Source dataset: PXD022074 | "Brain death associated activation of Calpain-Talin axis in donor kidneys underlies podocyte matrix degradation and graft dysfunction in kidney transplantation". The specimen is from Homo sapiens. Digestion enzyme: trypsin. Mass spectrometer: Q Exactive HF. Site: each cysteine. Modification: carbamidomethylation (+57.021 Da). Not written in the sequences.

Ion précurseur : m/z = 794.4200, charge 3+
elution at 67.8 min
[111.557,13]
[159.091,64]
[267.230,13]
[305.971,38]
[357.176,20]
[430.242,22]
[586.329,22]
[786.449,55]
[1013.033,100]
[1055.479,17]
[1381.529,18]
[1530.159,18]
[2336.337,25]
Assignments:
m/z 430.24: y4
m/z 586.33: y6
m/z 786.45: y8
m/z 1013.03: y18^2
m/z 357.18: b4
m/z 159.09: Imm-W
Rank 1: AGLDPDLETRDIWLSLGVPASR
Chance of being right: 60%
Alternatives: nothing close